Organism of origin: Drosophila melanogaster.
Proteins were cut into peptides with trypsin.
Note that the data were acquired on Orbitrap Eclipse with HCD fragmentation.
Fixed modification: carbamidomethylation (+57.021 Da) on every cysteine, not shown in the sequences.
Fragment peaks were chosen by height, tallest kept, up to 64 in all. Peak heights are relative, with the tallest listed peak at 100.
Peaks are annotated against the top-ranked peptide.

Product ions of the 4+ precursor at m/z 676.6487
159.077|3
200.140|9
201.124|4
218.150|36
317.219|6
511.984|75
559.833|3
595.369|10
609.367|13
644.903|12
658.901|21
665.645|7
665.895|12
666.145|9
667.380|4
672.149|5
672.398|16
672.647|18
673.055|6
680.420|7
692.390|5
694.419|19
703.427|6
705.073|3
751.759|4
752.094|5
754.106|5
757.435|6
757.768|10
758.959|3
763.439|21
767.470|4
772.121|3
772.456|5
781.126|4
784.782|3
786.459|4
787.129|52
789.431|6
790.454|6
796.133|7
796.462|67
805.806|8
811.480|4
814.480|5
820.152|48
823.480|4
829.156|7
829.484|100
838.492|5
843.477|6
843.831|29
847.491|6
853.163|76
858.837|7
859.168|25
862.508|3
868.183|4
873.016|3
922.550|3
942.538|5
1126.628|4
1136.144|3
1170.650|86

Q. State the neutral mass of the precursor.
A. The neutral mass is 2702.566 Da, from (m/z − 1.00728) × 4.

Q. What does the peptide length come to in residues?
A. Length: 26 residues.

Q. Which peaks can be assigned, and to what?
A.
218.150	y2 +AK
317.219	y3 +V
767.470	y15^2
511.984	y15^3
811.480	y23^3
868.183	y25^3 +GL
159.077	b2 +TG
843.477	b8
942.538	b9 +V
1170.650	b11 +ID
692.390	b13^2 +GR
789.431	b15^2 +GH
673.055	b19^3
763.439	b22^3 +LAS
796.462	b23^3 +V
829.484	b24^3 +V
853.163	b25^3 +A
200.140	y2-H2O
201.124	y2-NH3
758.959	y15-NH3^2
873.016	y17-NH3^2
922.550	y18-NH3^2
1136.144	b22-NH3^2
672.149	parent-H2O^4
672.398	parent-NH3^4
672.647	parent-NH3^4 13C

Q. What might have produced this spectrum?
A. TGLTNRTVVIDGRGHLLGRLASVVAK (firm, 99%)

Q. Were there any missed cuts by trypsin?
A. The count is 3, after R6, R13 and R19.

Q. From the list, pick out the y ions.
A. y2, y3, y15, y23 and y25.